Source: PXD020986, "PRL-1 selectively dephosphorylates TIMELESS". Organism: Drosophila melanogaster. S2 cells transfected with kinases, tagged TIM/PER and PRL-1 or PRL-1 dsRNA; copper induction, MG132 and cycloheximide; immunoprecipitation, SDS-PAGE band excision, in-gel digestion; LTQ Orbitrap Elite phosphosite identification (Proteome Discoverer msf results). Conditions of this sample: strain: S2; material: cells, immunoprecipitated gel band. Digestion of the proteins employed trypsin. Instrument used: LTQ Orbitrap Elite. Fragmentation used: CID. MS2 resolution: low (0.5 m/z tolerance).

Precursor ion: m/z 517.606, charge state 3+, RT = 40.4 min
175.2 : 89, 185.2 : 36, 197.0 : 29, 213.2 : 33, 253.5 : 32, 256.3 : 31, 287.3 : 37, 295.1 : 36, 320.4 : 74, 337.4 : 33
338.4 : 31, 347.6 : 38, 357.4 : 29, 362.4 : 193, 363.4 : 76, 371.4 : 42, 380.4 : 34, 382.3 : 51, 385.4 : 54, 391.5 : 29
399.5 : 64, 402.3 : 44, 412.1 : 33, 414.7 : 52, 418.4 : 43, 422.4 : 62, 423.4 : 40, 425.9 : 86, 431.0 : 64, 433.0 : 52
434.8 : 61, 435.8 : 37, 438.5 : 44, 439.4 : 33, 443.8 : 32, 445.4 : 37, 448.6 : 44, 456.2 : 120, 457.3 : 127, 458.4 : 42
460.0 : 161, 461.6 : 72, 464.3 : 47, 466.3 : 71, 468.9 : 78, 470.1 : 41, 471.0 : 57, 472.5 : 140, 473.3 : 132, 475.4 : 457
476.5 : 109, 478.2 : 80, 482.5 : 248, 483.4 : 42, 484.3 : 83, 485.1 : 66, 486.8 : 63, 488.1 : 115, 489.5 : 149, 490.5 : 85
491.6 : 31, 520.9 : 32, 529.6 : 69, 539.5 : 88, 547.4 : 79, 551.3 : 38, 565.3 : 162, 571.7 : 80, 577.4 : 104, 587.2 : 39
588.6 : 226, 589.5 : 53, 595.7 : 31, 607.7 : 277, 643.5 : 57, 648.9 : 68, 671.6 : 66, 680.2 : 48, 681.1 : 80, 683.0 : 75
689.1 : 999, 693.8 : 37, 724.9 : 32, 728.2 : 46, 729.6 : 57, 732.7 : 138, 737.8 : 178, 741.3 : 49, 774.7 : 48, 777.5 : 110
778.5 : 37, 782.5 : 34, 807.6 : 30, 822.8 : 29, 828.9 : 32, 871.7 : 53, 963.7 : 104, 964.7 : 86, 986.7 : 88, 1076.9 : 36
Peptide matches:
#1 SSYKVPDE[+57.0215]ILSQK, 80%
#2 SSYKVPD[+57.0215]EILSQK, 10%
From protein: Period circadian protein (per, P07663)
Protein positions: 375-387
Organism: Drosophila melanogaster
Observed mass: 1549.796 Da
Interpreted peaks for the first candidate: {"b2": 175.2, "y3": 362.4, "y4-18": 457.3, "y11(3+)": 460.0, "b4": 466.3, "y4": 475.4, "y4+i": 476.5, "b8(2+)": 482.5, "b5": 565.3, "y5": 588.6, "y5+i": 589.5, "y10(2+)": 607.7, "y11(2+)": 689.1, "y12(2+)": 732.7, "b7": 777.5, "b7+i": 778.5, "b8": 963.7, "y8": 986.7}